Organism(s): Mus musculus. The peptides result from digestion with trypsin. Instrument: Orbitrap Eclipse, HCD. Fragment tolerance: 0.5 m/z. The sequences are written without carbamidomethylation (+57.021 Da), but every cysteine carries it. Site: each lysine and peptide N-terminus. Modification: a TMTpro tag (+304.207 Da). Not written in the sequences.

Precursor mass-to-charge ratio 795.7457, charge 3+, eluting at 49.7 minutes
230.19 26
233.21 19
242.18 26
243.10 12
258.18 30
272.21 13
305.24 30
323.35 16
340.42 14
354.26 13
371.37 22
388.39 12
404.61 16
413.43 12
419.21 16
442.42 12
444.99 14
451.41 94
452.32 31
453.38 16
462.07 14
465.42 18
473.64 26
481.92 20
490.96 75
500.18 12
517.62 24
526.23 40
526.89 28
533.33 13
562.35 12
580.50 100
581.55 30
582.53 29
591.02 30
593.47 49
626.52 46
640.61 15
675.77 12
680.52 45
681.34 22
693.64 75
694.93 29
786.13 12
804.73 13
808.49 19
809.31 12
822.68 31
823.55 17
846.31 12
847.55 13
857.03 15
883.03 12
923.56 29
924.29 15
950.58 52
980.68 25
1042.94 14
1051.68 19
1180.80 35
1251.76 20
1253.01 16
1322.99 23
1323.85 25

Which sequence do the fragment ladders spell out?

The precursor's neutral mass is 2384.215 Da, given m/z 795.7457 and charge 3+.

Here is the y series, read from the C-terminus and starting from water plus a proton (19.018):
y1 451.41: +432.39 = K(+304.21)
y2 580.50: +129.09 = E
y3 693.64: +113.14 = L/I
y4 822.68: +129.04 = E
y5 950.58: +127.90 = Q
MH+ - last y ion: 1434.64 = a stretch of undetermined residues

b series read N-terminus first; origin at a proton (1.007):
b1 465.42: +464.41 = C(+57.02) with the terminal +304.21
b2 593.47: +128.05 = Q
b3 680.52: +87.05 = S
b4 808.49: +127.97 = Q
b5 923.56: +115.07 = D
b6 980.68: +57.12 = G
b7 1051.68: +71.00 = A
b8 1180.80: +129.12 = E
b9 1251.76: +70.96 = A

Across the two ladders, b 1251.76 to the complement of y 950.58: 183.89 = a gap that fits A + L/I, or P + S (order open)

Combined: CQSQDGAEA<gap 183.89>QELEK. These steps give only the mass of each gap. Read L as L or I.

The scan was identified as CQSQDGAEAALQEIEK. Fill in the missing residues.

183.89: AL, 184.121 by calculation
Its calculated mass is 2384.214 Da, and the precursor gives 2384.215.

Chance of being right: 99%
Matched peaks:
y1+	451.41
y2+	580.50
y3+	693.64
y4+	822.68
y5+	950.58
b1+	465.42
b2+	593.47
b3+	680.52
b4+	808.49
b5+	923.56
b6+	980.68
b6++	490.96
b7+	1051.68
b8+	1180.80
b8++	591.02
b9+	1251.76
b9++	626.52
y1+ isotope	452.32
y2+ isotope	581.55
b3+ isotope	681.34
b4+ isotope	809.31
y4+ isotope	823.55